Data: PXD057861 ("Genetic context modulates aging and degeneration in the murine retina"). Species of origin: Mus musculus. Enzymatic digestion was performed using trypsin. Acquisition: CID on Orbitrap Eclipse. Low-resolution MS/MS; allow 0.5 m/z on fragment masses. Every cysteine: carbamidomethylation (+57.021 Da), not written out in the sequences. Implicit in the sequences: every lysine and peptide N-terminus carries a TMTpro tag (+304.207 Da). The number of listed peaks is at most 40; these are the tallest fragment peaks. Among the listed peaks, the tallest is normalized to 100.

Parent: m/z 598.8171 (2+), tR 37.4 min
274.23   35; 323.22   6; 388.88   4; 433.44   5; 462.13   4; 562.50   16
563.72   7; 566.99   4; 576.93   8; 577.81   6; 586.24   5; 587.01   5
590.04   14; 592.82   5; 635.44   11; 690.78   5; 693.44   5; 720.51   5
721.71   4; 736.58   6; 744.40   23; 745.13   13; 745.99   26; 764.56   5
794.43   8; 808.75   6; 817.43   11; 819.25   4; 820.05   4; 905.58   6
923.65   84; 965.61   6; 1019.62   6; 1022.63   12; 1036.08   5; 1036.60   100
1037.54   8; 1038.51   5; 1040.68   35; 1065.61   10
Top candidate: QEMTEVR, probability 99%
Formula: C43[13C]7H86N12[15N]2O17S | Precursor error: +0.4 ppm | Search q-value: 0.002
Assignments: 274.23: y2; 433.44: b1; 562.50: b2; 590.04: precursor-18^2; 635.44: y5; 693.44: b3; 764.56: y6; 794.43: b4; 905.58: b5-18; 923.65: b5; 1022.63: b6